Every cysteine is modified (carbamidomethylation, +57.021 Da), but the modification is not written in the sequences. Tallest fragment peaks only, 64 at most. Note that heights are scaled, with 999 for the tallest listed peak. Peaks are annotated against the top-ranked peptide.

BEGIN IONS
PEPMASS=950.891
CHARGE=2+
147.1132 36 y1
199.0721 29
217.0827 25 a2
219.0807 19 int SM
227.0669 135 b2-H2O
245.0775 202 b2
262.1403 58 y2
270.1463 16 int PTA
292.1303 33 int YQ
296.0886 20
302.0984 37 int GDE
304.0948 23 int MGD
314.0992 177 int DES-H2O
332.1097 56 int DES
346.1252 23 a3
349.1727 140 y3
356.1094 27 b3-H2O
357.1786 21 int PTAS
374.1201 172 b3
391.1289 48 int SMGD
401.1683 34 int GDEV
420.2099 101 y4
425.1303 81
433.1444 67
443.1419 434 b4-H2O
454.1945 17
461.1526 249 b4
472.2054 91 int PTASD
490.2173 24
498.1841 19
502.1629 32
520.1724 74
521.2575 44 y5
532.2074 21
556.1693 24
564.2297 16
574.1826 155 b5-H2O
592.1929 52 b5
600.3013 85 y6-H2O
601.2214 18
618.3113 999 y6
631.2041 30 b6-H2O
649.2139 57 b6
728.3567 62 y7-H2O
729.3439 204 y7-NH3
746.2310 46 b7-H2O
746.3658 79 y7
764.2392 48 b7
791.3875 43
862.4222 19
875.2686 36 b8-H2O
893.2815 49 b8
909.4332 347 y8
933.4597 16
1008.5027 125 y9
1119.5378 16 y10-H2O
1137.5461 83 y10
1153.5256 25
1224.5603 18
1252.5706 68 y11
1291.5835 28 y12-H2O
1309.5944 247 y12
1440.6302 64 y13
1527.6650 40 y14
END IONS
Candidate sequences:
- [Acetyl]-SDESMGDEVYQPTASDK (near certain)
Formula: C77H117N19O35S
Explained intensity: 90%
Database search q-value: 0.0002
Neutral mass: 1899.767 Da
Residues the ladder does not order: S1-D2

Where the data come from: organism=Streptomyces rimosus subsp. rimosus. Sample conditions: material: cells. Proteins were proteolysed with trypsin. The instrument used was Q Exactive HF. Processing: isotope clusters collapsed and converted to charge 1; other peaks left as measured.